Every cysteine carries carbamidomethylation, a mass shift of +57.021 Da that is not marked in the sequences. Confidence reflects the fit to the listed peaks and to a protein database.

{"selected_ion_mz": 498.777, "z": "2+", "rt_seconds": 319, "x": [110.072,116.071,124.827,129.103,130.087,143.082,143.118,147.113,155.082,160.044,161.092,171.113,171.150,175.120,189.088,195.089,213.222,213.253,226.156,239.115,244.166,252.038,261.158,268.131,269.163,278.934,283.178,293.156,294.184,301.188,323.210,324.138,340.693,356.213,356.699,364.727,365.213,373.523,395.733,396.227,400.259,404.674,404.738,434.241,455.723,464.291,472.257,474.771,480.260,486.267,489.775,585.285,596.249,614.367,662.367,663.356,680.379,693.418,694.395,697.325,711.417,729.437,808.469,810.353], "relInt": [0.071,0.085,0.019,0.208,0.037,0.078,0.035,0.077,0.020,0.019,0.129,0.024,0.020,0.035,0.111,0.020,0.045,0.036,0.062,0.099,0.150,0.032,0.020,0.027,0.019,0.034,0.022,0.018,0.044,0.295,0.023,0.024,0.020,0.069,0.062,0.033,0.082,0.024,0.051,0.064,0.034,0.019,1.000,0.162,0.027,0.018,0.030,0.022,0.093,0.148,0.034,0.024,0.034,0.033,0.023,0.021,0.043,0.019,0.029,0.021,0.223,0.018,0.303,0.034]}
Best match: STPPKPQNK - almost certain, 99%
Theoretical neutral mass: 995.5400 Da; Matched intensity: 55%; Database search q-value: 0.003; Source protein: NADH-cytochrome b5 reductase 2 (cyb5r2, Q0P487); Order not fixed by the main ion series: S1-T2, P6-Q7
Peak assignments: 129.103 y1-18, 130.087 y1-17, 147.113 y1, 161.092 a2, 189.088 b2, 226.156 int. PK, 261.158 y2, 268.131 b3-18, 323.210 int. PPK, 356.213 y6(2+), 396.227 y7-17(2+), 404.738 y7(2+), 486.267 y4, 489.775 precursor-18(2+), 614.367 y5, 662.367 int. PPKPQN, 694.395 y6-17, 711.417 y6, 808.469 y7

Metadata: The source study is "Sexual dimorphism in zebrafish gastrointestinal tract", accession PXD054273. Sampled organism(s): Danio rerio. Experimental condition: material: gastrointestinal tract. The digest was prepared with trypsin. MS2 spectra: HCD, acquired on Q Exactive HF.